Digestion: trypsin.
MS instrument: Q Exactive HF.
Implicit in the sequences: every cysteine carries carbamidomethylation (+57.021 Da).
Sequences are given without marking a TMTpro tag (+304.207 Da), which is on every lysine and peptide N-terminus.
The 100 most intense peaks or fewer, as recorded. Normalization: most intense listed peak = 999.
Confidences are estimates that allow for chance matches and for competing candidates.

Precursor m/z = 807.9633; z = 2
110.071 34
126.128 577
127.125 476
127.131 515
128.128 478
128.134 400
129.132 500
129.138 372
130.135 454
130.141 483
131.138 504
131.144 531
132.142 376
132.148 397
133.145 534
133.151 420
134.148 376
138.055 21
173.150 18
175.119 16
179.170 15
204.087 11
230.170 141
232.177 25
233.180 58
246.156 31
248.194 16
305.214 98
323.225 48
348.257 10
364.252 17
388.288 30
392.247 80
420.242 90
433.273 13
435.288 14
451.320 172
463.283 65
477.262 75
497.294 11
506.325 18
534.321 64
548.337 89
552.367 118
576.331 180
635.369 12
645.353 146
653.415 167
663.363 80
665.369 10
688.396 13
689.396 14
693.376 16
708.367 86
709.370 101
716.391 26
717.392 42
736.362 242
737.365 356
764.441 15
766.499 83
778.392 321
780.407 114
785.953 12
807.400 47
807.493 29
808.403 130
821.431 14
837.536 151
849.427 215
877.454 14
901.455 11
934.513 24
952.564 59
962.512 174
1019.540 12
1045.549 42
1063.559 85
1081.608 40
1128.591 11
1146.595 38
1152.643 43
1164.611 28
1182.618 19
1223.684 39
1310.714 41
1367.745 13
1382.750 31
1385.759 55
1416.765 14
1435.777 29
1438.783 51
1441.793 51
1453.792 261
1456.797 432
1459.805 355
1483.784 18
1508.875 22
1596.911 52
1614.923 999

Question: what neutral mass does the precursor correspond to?
It comes to 1613.912 Da, via (m/z − 1.00728) × 2.

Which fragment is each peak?
126.13 = reporter | 127.13 = reporter | 127.13 = reporter | 128.13 = reporter | 128.13 = reporter | 129.13 = reporter | 129.14 = reporter | 130.14 = reporter | 130.14 = reporter | 131.14 = reporter | 131.14 = reporter | 132.14 = reporter | 132.15 = reporter | 133.15 = reporter | 133.15 = reporter | 134.15 = reporter | 305.21 = cleaved tag | 364.25 = a1 | 392.25 = b1 | 435.29 = a2 | 451.32 = y1 | 463.28 = b2 | 506.33 = a3 | 534.32 = b3 | 552.37 = y2 | 635.37 = a4 | 645.35 = b4-H2O | 653.42 = y3 | 663.36 = b4 | 766.50 = y4 | 778.39 = b5 | 821.43 = a6 | 837.54 = y5 | 849.43 = b6 | 934.51 = a7 | 952.56 = y6 | 962.51 = b7 | 1045.55 = b8-H2O | 1063.56 = b8 | 1081.61 = y7 | 1146.60 = b9-H2O | 1152.64 = y8 | 1164.61 = b9 | 1223.68 = y9 | 1614.92 = precursor

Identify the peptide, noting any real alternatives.
SAAEDALTTK
How sure: high
Alternative assignments: none close